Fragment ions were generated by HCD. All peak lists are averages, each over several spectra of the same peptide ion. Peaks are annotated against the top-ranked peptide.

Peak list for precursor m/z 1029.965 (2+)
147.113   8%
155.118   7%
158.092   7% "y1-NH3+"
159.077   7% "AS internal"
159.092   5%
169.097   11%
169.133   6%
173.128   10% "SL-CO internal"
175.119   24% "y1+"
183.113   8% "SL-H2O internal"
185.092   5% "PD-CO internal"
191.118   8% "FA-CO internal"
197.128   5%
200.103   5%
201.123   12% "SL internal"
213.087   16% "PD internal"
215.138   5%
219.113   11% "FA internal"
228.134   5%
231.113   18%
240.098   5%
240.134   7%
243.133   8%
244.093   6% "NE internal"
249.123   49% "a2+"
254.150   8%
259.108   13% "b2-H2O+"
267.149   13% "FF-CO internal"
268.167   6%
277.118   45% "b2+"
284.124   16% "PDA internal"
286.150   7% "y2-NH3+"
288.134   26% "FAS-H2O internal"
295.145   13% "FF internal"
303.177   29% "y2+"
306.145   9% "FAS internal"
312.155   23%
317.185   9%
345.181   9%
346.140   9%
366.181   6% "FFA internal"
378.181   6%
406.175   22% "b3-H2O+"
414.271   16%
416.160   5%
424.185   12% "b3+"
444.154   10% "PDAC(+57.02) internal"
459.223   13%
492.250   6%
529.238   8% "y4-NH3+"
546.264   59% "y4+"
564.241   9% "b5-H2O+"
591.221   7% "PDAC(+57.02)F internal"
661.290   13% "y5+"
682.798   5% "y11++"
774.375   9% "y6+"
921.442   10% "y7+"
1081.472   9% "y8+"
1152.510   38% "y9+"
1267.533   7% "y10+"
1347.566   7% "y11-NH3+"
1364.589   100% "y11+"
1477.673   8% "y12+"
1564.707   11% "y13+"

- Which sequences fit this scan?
  EFFASLPDAC(+57.02)FIDNEQR
How sure: 0.99
Other candidates: n/a